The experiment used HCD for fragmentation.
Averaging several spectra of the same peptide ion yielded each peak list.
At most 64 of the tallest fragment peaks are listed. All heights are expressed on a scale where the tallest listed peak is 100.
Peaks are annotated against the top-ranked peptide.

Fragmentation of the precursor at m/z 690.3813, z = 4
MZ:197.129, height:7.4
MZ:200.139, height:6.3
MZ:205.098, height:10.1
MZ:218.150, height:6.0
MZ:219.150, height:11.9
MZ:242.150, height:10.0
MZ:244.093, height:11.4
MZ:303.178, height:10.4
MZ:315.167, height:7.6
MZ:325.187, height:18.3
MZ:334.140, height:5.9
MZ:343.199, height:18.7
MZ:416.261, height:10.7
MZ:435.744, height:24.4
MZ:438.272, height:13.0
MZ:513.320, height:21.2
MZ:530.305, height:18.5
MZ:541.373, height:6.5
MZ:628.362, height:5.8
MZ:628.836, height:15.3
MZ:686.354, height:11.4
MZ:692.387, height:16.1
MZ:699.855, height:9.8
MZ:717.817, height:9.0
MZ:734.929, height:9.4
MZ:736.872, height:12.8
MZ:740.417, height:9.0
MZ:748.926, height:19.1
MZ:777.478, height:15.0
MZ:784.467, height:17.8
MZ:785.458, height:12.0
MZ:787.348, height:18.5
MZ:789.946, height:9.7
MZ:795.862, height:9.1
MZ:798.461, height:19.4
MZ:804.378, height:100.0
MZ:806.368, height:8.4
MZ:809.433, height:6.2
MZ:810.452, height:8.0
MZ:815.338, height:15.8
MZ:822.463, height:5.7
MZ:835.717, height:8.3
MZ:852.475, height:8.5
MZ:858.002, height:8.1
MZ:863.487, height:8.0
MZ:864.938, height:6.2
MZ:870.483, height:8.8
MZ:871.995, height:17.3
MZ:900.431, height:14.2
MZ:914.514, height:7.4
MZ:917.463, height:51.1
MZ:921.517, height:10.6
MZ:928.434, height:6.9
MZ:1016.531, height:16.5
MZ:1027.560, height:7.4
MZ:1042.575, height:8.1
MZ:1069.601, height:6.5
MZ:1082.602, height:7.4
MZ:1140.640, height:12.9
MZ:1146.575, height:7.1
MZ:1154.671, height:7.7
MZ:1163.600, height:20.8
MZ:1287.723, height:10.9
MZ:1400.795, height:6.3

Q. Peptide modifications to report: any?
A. Yes. Modification list: carbamidomethylation on C20.

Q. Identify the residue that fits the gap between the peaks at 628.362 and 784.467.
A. The step is 156.105; arginine (R) has residue mass 156.101 and matches it.

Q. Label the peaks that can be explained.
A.
303.178 y2 +QR
416.261 y3 +L
530.305 y4 +N
804.378 y6 +NC(+57.02)
917.463 y7 +I
1016.531 y8 +V
1163.600 y9 +F
242.150 b3 +GAI
343.199 b4 +T
628.362 b7 +IAT
784.467 b8 +R
692.387 b13^2
748.926 b14^2 +L
798.461 b15^2 +V
871.995 b16^2 +F
787.348 y6-NH3
900.431 y7-NH3
1146.575 y9-NH3
325.187 b4-H2O
438.272 b5-H2O
740.417 b14-NH3^2
789.946 b15-NH3^2
863.487 b16-NH3^2
785.458 b8 13C

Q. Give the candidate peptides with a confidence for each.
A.
  GAITIATREKLDNLVFVINC(+57.02)NLQR, almost certain

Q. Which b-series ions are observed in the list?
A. b3, b4, b7, b8, b13, b14, b15 and b16.

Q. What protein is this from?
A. Pyruvate dehydrogenase E1 component (aceE, P0AFG8), residues 241 to 264.